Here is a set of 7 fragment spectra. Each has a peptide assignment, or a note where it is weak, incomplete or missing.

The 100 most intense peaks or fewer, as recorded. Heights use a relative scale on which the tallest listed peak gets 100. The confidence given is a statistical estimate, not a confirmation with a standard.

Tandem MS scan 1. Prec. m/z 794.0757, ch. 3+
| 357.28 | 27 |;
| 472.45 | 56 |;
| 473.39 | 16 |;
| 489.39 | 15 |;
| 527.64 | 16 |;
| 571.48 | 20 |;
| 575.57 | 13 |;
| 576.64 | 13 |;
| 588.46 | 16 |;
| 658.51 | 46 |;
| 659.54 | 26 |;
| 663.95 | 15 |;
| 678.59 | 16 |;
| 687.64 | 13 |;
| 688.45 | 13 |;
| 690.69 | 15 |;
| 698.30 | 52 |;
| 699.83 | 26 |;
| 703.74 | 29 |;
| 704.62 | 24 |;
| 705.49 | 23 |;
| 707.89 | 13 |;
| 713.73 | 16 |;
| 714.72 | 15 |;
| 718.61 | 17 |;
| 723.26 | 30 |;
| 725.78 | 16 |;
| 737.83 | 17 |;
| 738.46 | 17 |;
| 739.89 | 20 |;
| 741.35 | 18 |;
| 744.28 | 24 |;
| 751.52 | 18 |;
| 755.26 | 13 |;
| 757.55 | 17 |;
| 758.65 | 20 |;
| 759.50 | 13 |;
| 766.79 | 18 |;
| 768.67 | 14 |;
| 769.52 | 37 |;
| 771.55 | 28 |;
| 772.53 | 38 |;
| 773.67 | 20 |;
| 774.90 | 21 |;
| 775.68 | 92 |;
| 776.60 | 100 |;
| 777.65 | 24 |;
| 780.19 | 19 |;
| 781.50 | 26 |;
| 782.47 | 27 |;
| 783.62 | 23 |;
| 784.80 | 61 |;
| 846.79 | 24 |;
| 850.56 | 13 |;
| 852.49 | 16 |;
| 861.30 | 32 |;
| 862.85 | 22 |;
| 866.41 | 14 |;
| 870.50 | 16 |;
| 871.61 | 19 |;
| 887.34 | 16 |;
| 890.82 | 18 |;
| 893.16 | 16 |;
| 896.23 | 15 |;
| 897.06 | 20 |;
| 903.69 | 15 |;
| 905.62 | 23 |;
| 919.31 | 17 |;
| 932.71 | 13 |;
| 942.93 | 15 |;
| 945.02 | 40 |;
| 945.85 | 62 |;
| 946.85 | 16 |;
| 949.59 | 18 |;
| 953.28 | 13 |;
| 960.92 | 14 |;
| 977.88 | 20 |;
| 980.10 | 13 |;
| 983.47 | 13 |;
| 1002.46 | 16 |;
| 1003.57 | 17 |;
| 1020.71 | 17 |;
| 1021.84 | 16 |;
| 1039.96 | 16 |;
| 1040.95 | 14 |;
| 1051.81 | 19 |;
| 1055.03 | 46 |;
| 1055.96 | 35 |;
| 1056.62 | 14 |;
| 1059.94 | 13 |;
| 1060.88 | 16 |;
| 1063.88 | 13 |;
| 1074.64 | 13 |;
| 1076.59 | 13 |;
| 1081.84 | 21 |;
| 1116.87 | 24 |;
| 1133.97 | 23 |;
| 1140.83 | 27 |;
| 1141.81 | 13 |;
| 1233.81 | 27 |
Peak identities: 357.28 -> y3, 472.45 -> y4, 571.48 -> y5, 658.51 -> y6, 771.55 -> y7, 896.23 -> y16^2, 960.92 -> y17^2, 1060.88 -> y19^2, 588.46 -> b5, 751.52 -> b6, 850.56 -> b7, 949.59 -> b8, 1020.71 -> b9, 861.30 -> b15^2, 945.02 -> b17-18^2, 473.39 -> y4 iso1, 659.54 -> y6 iso1
Putative peptide: EETVEYVVALVDEMLSVDPIK at M+2
Match probability: 0.70
Measured neutral mass: 2379.205 Da (M+2 peak)

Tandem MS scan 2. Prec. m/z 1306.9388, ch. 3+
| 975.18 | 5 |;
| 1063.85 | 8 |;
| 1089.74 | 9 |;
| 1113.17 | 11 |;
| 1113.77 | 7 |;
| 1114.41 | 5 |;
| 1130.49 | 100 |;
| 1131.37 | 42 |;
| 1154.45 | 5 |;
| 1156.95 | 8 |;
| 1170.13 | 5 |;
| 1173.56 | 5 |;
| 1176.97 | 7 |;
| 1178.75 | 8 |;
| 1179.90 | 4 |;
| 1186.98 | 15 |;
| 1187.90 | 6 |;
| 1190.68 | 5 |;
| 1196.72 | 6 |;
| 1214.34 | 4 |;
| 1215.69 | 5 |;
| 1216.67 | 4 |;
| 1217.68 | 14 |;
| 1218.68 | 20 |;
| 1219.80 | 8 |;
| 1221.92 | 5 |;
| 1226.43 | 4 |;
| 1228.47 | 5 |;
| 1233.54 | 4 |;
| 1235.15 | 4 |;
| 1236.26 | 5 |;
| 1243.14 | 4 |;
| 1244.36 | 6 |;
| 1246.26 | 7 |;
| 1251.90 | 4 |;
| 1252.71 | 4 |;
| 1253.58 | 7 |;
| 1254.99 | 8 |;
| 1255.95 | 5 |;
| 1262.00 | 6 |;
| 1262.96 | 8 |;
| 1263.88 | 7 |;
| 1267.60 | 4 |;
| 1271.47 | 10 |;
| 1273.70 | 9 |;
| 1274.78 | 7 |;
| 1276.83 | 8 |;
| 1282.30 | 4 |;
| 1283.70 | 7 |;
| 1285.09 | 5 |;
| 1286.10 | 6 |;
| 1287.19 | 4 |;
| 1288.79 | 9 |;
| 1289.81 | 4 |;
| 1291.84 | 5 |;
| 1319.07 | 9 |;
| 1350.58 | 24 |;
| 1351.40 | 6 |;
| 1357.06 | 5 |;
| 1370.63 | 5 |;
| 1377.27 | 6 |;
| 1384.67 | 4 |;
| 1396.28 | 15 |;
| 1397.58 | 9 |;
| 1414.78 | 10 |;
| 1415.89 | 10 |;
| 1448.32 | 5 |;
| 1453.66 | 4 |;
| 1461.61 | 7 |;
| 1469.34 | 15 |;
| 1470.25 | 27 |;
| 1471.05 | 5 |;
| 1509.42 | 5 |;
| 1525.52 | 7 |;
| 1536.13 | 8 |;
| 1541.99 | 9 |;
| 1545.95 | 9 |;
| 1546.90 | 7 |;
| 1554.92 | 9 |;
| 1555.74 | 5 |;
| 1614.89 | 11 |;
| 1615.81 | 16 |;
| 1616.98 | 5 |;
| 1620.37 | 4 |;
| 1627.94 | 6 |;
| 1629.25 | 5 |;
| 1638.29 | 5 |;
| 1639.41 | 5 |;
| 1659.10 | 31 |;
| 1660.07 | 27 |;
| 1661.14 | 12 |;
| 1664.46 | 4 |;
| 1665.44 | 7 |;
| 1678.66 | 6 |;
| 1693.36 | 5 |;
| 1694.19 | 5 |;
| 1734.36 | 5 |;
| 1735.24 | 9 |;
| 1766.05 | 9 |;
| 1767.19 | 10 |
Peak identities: 1178.75 -> y9, 1291.84 -> y10, 1766.05 -> y14, 1130.49 -> y18^2, 1186.98 -> y19^2, 1350.58 -> y22^2, 1414.78 -> y23^2, 1089.74 -> b9, 1218.68 -> b10, 1545.95 -> b13, 1659.10 -> b14, 1273.70 -> y10-18, 1179.90 -> y9 iso1, 1219.80 -> b10 iso1, 1546.90 -> b13 iso1, 1660.07 -> b14 iso1, 1767.19 -> y14 iso1
Putative peptide: DKEVM[Oxidation]DILEEPTELPPWISEEELDYYAQEFSR at M+2
Match probability: 0.60
Competing matches: DKEVM[Oxidation]DILEEPTELPPWISEEELDYYAQ[Deamidated]EFSR at M+1 0.05
Either deamidation, or the instrument picked a heavier isotope.
Measured neutral mass: 3917.795 Da (M+2 peak)

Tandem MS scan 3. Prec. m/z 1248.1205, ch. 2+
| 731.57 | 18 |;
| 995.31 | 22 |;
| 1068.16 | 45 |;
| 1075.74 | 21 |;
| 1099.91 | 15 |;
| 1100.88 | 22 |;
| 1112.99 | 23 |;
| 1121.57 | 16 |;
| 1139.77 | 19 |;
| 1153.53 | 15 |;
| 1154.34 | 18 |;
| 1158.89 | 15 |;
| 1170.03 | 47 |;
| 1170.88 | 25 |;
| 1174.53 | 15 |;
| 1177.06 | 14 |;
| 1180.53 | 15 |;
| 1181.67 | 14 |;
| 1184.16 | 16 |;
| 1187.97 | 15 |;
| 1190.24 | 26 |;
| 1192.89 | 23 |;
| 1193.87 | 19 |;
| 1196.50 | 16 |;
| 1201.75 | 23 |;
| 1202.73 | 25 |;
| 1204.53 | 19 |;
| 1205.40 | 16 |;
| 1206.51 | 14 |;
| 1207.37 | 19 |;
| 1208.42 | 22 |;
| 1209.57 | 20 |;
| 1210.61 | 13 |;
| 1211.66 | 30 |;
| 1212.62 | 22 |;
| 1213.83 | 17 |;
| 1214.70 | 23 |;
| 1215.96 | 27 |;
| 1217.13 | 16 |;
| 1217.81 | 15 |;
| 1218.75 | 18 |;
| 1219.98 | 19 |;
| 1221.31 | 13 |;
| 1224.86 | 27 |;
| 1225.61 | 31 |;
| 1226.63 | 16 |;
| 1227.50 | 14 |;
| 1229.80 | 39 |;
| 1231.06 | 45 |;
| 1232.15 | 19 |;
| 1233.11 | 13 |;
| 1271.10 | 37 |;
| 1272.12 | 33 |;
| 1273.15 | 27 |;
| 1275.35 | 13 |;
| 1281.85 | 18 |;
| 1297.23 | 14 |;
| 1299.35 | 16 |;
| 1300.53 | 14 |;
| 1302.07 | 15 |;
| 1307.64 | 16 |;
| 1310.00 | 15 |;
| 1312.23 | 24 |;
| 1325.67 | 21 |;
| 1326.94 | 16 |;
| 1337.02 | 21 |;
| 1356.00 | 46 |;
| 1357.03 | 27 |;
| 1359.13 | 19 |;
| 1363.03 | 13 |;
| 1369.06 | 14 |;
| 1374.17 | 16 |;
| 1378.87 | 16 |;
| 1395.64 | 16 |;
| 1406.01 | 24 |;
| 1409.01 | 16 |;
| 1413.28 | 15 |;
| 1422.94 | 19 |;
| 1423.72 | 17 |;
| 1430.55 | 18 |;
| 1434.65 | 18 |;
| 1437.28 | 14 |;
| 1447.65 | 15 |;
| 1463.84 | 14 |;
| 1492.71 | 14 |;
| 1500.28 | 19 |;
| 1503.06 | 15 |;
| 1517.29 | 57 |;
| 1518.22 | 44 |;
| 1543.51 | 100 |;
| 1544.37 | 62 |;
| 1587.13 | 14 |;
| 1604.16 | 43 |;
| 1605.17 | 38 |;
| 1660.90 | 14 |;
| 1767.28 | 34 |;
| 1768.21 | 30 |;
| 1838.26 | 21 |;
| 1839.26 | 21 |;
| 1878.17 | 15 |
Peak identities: 731.57 -> y6, 1112.99 -> y10, 1170.03 -> y11, 1356.00 -> y13, 1503.06 -> y14, 1604.16 -> y15, 1767.28 -> y16, 1838.26 -> y17, 1204.53 -> y23^2, 1139.77 -> b11, 1170.88 -> y11 iso1, 1357.03 -> y13 iso1, 1605.17 -> y15 iso1, 1768.21 -> y16 iso1, 1839.26 -> y17 iso1
Putative peptide: SEGSPQAAYTFDAGPNAVIFVPQK at M+1
Match probability: 0.30
Measured neutral mass: 2494.226 Da (M+1 peak)

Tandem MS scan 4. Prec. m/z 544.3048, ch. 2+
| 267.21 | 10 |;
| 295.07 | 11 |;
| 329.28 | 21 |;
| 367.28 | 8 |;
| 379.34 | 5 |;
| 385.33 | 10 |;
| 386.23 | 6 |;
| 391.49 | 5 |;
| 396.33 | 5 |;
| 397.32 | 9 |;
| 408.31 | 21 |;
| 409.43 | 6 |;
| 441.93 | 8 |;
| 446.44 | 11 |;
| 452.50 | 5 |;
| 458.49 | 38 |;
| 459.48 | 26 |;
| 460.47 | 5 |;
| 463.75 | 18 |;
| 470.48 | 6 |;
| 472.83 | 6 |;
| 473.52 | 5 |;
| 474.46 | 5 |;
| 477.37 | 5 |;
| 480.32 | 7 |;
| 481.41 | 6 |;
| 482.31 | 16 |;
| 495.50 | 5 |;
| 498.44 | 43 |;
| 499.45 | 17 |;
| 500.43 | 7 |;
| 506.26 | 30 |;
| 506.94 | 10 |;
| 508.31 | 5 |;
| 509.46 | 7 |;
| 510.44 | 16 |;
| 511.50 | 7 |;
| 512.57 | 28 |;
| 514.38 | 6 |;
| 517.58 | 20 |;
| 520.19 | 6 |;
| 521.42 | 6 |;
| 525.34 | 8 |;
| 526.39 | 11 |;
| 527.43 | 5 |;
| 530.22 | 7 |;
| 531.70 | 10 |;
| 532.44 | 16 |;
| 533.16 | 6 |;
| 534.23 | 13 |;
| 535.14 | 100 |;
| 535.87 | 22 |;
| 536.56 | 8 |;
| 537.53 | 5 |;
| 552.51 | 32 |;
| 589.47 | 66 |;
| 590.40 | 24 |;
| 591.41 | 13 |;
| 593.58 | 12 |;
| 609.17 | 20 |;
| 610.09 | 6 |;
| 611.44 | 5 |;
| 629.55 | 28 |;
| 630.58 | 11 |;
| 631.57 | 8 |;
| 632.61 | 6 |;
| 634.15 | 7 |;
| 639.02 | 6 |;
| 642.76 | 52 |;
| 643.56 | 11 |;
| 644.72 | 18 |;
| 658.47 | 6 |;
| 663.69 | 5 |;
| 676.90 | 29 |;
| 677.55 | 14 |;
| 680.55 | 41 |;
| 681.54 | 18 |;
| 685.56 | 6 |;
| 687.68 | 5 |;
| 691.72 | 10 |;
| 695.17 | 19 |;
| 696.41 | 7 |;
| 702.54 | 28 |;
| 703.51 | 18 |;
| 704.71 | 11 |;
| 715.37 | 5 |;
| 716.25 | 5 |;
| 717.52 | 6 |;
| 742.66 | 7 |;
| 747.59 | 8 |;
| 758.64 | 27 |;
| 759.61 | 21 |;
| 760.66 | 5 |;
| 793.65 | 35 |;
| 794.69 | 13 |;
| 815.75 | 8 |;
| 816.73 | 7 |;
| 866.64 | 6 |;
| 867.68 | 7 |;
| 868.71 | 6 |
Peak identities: 329.28 -> y3, 458.49 -> y4, 589.47 -> y5, 702.54 -> y6, 815.75 -> y7, 385.33 -> b4, 498.44 -> b5, 629.55 -> b6, 758.64 -> b7, 367.28 -> b4-18, 611.44 -> b6-18, 535.14 -> precursor-18^2, 499.45 -> b5 iso1, 590.40 -> y5 iso1, 630.58 -> b6 iso1
Putative peptide: GLTLIMEPGR at M+1
Match probability: 0.95
Matched intensity: 31%
Measured neutral mass: 1086.595 Da (M+1 peak)

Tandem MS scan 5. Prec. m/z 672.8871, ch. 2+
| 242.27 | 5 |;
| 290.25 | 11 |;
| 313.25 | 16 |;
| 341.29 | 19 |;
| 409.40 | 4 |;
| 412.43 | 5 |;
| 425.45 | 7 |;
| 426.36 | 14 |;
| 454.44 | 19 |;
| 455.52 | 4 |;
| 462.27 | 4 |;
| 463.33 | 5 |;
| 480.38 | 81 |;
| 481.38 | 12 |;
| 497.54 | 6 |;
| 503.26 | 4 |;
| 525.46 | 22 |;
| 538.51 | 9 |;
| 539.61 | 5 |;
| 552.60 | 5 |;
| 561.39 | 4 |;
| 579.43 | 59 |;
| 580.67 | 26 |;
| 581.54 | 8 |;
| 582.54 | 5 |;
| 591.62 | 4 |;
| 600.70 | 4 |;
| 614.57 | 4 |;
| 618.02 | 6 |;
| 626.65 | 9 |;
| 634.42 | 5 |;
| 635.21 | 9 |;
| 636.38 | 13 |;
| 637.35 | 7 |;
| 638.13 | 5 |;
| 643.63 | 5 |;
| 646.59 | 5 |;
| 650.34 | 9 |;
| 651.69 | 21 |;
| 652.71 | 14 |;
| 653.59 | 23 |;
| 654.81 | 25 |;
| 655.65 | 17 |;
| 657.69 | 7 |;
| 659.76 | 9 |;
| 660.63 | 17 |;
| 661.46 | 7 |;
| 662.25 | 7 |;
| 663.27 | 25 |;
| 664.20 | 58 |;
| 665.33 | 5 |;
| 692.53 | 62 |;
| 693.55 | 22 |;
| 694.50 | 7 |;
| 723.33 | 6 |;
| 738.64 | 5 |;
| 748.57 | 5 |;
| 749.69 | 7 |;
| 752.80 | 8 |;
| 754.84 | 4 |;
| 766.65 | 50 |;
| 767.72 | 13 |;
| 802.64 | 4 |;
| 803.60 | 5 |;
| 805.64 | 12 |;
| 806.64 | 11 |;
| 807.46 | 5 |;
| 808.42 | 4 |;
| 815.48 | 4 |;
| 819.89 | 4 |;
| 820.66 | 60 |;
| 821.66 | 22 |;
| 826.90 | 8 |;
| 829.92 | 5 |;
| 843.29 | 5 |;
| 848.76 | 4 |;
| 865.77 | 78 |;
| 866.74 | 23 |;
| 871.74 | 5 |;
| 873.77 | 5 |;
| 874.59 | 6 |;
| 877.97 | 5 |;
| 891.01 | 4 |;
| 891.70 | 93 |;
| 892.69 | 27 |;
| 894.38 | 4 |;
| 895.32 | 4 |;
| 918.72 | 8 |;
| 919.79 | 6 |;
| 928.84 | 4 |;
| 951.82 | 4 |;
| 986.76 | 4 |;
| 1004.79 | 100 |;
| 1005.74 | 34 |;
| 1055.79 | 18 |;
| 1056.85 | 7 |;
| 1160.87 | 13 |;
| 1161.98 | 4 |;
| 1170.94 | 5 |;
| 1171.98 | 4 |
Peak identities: 290.25 -> y2, 480.38 -> y3, 579.43 -> y4, 692.53 -> y5, 820.66 -> y6, 891.70 -> y7, 1004.79 -> y8, 1160.87 -> y10, 242.27 -> b3, 341.29 -> b4, 454.44 -> b5, 525.46 -> b6, 653.59 -> b7, 766.65 -> b8, 865.77 -> b9, 1055.79 -> b10, 1170.94 -> b11, 463.33 -> y3-17, 561.39 -> y4-18, 802.64 -> y6-18, 803.60 -> y6-17, 874.59 -> y7-17, 986.76 -> y8-18, 748.57 -> b8-18, 749.69 -> b8-17, 848.76 -> b9-17, 497.54 -> a6, 738.64 -> a8, 664.20 -> precursor-18^2, 455.52 -> b5 iso1, 481.38 -> y3 iso1, 693.55 -> y5 iso1, 767.72 -> b8 iso1, 821.66 -> y6 iso1, 866.74 -> b9 iso1, 892.69 -> y7 iso1, 1005.74 -> y8 iso1, 1056.85 -> b10 iso1, 1161.98 -> y10 iso1, 1171.98 -> b11 iso1
Putative peptide: ALGVLAQLVW[Trp->Kynurenin]DR
Match probability: 0.90
Error: +2.6 ppm
Matched intensity: 67%
Measured neutral mass: 1343.760 Da

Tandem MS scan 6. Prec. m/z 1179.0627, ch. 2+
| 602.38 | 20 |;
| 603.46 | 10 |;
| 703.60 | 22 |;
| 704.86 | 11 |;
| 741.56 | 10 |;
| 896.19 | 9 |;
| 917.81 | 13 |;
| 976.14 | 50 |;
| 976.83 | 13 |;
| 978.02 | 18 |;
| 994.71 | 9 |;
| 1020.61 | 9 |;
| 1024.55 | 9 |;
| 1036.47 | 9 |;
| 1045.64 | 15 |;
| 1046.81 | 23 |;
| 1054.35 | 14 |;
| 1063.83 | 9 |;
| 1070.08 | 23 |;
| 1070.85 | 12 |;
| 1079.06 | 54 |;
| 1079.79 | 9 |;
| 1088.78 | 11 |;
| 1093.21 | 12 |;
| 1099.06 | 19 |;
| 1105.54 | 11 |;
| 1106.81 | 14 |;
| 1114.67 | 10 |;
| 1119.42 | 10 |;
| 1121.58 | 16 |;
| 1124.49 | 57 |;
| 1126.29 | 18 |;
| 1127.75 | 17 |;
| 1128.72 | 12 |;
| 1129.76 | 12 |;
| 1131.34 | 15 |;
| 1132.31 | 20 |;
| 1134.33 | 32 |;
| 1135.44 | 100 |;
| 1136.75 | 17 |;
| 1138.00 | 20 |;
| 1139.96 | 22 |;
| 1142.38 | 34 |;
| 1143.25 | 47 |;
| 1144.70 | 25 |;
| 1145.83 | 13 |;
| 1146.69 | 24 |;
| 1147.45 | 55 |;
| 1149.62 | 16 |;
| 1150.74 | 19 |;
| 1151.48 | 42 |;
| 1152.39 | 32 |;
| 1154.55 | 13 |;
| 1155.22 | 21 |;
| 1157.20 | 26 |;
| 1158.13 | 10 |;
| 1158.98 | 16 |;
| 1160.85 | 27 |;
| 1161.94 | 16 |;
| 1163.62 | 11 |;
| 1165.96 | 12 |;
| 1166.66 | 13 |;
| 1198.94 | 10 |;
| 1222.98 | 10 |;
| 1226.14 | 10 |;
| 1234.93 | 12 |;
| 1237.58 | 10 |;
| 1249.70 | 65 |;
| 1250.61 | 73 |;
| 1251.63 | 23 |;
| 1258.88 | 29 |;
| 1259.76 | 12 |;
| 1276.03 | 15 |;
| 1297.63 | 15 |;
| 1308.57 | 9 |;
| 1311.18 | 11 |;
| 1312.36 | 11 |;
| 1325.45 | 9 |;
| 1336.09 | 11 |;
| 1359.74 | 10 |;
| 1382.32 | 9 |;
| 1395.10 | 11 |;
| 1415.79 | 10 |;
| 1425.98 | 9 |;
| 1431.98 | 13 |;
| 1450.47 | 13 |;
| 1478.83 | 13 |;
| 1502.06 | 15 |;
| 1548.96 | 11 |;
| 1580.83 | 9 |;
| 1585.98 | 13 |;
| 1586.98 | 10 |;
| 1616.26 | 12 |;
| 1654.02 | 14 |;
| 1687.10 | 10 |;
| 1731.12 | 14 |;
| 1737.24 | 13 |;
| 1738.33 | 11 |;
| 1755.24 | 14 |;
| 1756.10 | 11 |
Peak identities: 602.38 -> y5, 703.60 -> y6, 917.81 -> y8, 1046.81 -> y9, 1258.88 -> y11, 1731.12 -> y16, 741.56 -> b7, 1654.02 -> b16, 1755.24 -> b17, 1127.75 -> y10-18, 603.46 -> y5 iso1, 1128.72 -> y10-18 iso1, 1259.76 -> y11 iso1, 1756.10 -> b17 iso1
Putative peptide: ISPEQADDGNALVETLTPNEDK at M+1
Match probability: 0.40
Measured neutral mass: 2356.111 Da (M+1 peak)

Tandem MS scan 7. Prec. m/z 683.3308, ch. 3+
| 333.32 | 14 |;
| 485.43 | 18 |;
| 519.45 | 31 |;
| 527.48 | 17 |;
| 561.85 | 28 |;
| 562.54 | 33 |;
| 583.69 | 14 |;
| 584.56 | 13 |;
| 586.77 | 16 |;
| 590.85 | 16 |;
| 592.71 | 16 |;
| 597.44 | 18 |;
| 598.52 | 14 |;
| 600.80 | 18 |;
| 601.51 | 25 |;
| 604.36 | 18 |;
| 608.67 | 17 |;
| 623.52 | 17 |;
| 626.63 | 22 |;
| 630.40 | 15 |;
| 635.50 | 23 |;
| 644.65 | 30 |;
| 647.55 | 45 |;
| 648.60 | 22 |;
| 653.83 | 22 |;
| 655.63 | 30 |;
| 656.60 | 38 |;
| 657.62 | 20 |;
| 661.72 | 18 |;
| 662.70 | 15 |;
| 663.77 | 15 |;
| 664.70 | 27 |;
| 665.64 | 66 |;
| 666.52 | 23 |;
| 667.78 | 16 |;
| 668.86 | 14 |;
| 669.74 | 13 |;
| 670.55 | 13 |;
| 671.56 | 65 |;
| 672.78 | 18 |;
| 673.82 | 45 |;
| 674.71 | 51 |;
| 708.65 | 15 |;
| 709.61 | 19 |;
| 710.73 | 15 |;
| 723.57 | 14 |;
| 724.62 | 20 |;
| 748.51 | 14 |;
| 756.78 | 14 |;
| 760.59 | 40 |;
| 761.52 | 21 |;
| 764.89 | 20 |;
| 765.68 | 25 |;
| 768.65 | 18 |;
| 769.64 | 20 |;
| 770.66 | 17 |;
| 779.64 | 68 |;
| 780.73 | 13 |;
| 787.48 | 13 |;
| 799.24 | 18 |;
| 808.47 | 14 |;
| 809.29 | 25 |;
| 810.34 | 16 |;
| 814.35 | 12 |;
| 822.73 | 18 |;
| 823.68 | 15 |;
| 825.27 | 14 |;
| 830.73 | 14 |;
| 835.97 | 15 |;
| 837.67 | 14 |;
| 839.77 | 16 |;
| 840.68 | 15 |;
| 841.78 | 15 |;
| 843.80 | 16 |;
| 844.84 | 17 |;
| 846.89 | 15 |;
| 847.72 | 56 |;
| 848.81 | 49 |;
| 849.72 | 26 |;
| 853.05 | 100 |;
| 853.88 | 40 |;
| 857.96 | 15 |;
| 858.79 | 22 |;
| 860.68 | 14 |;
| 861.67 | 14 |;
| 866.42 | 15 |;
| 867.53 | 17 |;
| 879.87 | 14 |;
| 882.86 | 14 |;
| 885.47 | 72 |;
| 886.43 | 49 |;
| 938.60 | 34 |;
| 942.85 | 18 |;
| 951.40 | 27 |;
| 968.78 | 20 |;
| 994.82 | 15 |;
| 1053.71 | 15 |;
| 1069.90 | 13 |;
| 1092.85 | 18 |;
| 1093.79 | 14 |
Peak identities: 333.32 -> y2, 519.45 -> y4, 647.55 -> y5, 760.59 -> y6, 847.72 -> y7, 938.60 -> b8, 527.48 -> b9^2, 644.65 -> b11^2, 808.47 -> b14^2, 648.60 -> y5 iso1, 761.52 -> y6 iso1
Putative peptide: LSHELNEDDFSLQSVWK at M+1
Match probability: 0.99
Matched intensity: 14%
Measured neutral mass: 2046.971 Da (M+1 peak)

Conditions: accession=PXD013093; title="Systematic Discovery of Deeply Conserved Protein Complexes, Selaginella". The origin of the sample is Selaginella moellendorffii. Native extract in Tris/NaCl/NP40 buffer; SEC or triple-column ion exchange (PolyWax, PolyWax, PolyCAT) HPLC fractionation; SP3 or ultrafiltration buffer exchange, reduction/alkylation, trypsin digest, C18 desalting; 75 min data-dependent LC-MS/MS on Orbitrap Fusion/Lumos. The sample was digested using trypsin. What were the spectra measured on? Orbitrap Fusion Lumos. Expect fragment mass errors of up to 0.5 m/z.